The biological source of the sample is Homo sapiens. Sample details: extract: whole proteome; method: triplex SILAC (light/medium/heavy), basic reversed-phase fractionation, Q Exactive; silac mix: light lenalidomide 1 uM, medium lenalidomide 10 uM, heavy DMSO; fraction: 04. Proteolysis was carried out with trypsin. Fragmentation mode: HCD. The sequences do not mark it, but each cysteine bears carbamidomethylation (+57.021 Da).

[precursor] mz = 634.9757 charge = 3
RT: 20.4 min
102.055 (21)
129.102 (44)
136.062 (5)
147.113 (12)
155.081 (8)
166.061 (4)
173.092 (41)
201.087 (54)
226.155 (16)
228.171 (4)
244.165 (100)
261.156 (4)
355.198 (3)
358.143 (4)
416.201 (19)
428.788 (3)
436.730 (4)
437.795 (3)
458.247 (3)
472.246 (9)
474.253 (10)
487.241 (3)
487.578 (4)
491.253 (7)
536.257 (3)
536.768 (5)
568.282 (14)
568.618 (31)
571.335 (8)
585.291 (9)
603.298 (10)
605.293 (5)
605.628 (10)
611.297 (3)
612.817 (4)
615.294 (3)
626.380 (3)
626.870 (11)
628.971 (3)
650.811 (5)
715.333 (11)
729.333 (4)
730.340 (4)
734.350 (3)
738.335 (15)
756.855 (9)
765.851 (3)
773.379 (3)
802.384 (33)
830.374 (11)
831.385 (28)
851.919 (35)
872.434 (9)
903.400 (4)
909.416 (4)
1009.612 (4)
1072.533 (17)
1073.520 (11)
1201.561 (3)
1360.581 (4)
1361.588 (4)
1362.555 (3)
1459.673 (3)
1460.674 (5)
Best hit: AEVKERTEEPMETEPK (almost certain, 99%)
Modifications: none | Molecular formula: C79H131N21O31S | Mass error: +0.6 ppm | Matched intensity: 75% | Bonds covered: 12 of 15 | Organism: Homo sapiens | Residues the ladder does not order: E5-E8
Explained peaks: y2 244.165 | b2 201.087 | y1-H2O 129.102 | a2 173.092 | y14++ 851.919 | y13++ 802.384 | y7 831.385 | immonium E 102.055 | y7++ 416.201 | b9 1072.533 | y2-H2O 226.155 | y12++ 738.335 | y14+++ 568.282 | y1 147.113 | b14++ 830.374 | b12++ 715.333 | y5 603.298 | y4 474.253 | b13-H2O++ 756.855 | b8++ 472.246 | b10++ 585.291 | b9++ 536.768 | b11++ 650.811 | int EPM 358.143 | y12-H2O++ 729.333 | int VK 228.171 | p-H2O+++ 628.971 | y6 734.350 | y15+++ 611.297 | y3-H2O 355.198 | b13++ 765.851